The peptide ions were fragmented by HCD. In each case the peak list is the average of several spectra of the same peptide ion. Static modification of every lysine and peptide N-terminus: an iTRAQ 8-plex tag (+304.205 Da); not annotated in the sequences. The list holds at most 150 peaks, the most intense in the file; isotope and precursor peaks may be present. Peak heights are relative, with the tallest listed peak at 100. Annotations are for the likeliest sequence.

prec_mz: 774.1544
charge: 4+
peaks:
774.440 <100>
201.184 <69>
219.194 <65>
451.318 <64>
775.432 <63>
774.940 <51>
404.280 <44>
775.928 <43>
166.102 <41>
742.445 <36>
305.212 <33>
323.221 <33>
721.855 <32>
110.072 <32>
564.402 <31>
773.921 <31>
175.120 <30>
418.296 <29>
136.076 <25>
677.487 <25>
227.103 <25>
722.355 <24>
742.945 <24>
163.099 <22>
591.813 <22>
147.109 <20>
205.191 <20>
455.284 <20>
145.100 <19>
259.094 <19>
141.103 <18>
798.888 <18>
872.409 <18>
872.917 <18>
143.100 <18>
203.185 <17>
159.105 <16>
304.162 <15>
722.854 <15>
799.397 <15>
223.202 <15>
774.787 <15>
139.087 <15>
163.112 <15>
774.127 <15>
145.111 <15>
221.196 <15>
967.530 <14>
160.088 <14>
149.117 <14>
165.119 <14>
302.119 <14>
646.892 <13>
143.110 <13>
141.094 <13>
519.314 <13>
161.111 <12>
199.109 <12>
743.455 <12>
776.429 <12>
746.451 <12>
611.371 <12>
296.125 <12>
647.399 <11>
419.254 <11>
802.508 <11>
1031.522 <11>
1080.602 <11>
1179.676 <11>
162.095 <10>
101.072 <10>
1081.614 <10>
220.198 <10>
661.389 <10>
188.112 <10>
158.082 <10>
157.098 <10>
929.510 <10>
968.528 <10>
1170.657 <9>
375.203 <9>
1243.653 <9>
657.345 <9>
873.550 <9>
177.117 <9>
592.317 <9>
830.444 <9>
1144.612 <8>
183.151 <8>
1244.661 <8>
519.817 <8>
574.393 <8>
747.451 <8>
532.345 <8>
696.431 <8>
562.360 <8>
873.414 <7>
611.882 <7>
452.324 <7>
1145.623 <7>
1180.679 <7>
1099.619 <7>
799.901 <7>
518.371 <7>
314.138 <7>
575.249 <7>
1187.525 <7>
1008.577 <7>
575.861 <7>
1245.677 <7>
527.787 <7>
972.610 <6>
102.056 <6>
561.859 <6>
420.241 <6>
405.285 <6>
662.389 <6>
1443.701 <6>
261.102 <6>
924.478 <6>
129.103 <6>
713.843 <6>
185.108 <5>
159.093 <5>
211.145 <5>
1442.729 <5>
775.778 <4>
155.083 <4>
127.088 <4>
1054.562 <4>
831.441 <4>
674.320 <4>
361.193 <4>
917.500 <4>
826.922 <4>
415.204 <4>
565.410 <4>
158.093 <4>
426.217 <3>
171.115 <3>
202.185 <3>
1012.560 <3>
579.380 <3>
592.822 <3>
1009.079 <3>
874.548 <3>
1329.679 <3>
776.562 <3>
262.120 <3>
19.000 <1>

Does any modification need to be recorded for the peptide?
Yes, oxidation on M13.

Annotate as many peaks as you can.
451.318 (y1) | 305.212 (tag ion) | 721.855 (b10++) | 110.072 (imm H) | 564.402 (y2) | 677.487 (y3) | 722.355 (b10++ isotope) | 591.813 (b8++) | 798.888 (b12++) | 872.409 (b13++) | 872.917 (b13++ isotope) | 722.854 (b10++ 2nd isotope) | 799.397 (b12++ isotope) | 302.119 (PGM[Oxidation] internal) | 746.451 (b4) | 296.125 (PES-H2O internal) | 419.254 (b1) | 101.072 (imm Q) | 657.345 (b9++) | 873.550 (y5-NH3) | 592.317 (b8++ isotope) | 747.451 (b4 isotope) | 532.345 (b2) | 873.414 (b13++ 2nd isotope) | 452.324 (y1 isotope) | 799.901 (b12++ 2nd isotope) | 314.138 (PES internal) | 575.249 (PESFN internal) | 527.787 (b7++) | 102.056 (imm E) | 1442.729 (b10) | 1054.562 (b7) | 674.320 (PESFNV internal) | 361.193 (FNV internal) | 917.500 (b6) | 565.410 (y2 isotope) | 592.822 (b8++ 2nd isotope) | 874.548 (y5-NH3 isotope) | 1329.679 (y21-NH3++) | 776.562 (y4)

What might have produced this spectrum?
NIVDGNHQMEPGM[Oxidation]PESFNVLLK [almost certain, 99%]